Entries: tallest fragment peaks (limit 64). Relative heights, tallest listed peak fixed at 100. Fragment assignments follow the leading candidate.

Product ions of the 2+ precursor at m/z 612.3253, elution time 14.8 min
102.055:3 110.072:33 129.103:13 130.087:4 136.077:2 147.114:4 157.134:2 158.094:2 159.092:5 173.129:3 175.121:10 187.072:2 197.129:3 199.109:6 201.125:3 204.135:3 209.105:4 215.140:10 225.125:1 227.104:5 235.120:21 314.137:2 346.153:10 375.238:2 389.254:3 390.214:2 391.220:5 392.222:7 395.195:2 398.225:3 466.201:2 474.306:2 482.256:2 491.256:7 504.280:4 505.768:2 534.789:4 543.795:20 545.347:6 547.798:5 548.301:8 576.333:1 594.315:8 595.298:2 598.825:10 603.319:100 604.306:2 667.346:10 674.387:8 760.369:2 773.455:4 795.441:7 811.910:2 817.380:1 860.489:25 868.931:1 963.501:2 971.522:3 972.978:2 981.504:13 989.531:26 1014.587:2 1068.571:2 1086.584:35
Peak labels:
m/z 603.319: p-H2O++
m/z 1086.584: y10
m/z 110.072: imm. H
m/z 989.531: y9
m/z 860.489: y8
m/z 235.120: b2
m/z 543.795: y10++
m/z 346.153: b3-H2O
m/z 175.121: y1
m/z 674.387: y6
m/z 545.347: y5
m/z 199.109: internal-PE-CO
m/z 227.104: internal-PE
m/z 773.455: y7
m/z 534.789: y10-H2O++
m/z 971.522: y9-H2O
m/z 201.125: internal-SL
m/z 102.055: imm. E
m/z 173.129: internal-SL-CO
m/z 314.137: internal-PES
m/z 474.306: y4
m/z 375.238: y3
m/z 1068.571: y10-H2O
m/z 158.094: y1-NH3
Proposed peptides:
1) HPESVEAVSLR (99%)
Modifications: none; Elemental formula: C52H86N16O18; Calculated monoisotopic mass: 1222.6306 Da; Precursor error: +4.4 ppm; Share of listed intensity explained: 66%; Precursor neutral mass: 1222.636 Da

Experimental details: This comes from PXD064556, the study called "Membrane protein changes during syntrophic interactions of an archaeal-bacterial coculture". The study's record names Nitratidesulfovibrio vulgaris str. Hildenborough and Methanococcus maripaludis S2. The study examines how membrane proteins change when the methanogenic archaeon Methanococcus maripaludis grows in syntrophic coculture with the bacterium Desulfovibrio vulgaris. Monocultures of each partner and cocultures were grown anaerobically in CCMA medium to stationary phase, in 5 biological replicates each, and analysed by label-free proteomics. Conditions of this sample: material: whole cells; medium: CCMA medium, anaerobic, 37 °C; time: stationary phase. Proteins were proteolysed with trypsin. The instrument was Orbitrap Exploris 480, and the fragmentation method was HCD.